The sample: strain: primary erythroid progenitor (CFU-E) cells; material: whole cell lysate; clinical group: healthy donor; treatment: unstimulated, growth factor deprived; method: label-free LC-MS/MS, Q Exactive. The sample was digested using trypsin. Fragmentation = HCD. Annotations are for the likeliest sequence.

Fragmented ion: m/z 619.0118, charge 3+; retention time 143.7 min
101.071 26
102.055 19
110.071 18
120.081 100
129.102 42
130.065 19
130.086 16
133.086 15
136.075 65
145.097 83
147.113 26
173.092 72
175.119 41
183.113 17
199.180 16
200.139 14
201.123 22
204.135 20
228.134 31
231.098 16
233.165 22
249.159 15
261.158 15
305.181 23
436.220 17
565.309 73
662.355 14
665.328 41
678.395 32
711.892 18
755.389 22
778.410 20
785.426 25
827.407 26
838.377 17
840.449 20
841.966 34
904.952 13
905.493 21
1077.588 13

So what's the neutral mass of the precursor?
By the relation M = (m/z − 1.00728) × 3, M is 1854.014 Da.

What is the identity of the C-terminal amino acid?
That is lysine (K).

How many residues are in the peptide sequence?
16 residues long.

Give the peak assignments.
101.071 = imm Q | 120.081 = imm F | 129.102 = y1-H2O | 130.086 = y1-NH3 | 145.097 = a2 | 147.113 = y1 | 173.092 = b2 | 204.135 = y2 | 233.165 = internal LF-CO | 261.158 = internal LF | 305.181 = y3 | 436.220 = y4 | 665.328 = y6 | 711.892 = y12 2+ | 778.410 = y7 | 785.426 = y13 2+ | 841.966 = y14 2+

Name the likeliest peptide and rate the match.
TALFIRDFLITQMTGK
Confidence: 0.99

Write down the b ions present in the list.
b2.

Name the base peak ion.
m/z 120.081 is imm F: the immonium ion of phenylalanine.

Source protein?
Large ribosomal subunit protein mL44 (MRPL44, Q9H9J2), residues 211 to 226.